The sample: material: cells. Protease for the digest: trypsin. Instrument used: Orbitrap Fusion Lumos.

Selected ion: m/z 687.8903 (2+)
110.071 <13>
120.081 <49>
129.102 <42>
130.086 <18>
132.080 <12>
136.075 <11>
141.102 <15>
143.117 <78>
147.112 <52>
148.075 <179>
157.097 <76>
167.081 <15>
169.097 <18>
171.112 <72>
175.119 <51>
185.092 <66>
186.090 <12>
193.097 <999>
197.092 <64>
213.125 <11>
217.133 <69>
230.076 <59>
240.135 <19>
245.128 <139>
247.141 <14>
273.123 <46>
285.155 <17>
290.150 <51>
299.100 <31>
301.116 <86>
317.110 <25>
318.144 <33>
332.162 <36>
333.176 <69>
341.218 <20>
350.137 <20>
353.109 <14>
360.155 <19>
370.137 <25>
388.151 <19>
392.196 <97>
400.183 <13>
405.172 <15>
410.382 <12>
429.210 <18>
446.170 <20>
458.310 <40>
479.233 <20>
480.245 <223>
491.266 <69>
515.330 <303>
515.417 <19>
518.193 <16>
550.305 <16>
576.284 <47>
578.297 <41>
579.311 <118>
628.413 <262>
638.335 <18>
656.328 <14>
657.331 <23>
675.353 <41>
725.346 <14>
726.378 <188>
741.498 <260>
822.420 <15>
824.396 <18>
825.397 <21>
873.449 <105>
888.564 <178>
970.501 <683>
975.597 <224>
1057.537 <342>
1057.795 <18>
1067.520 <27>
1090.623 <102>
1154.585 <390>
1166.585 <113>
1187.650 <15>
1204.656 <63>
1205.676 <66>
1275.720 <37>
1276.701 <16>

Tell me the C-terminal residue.
Residue: arginine (R).

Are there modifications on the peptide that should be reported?
No, none.

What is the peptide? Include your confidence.
#1 VANDSFLIGGLLR [almost certain, 99%]

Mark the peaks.
120.081 imm. F, 143.117 a2+, 171.112 b2+, 175.119 y1+, 285.155 b3+, 299.100 int NDS-H2O, 301.116 int AND, 317.110 int NDS, 341.218 int LIGG, 350.137 int DSF, 400.183 b4+, 458.310 y4+, 515.330 y5+, 628.413 y6+, 741.498 y7+, 888.564 y8+, 975.597 y9+, 1090.623 y10+, 1187.650 y11-NH3+, 1204.656 y11+

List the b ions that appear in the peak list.
b2, b3 and b4.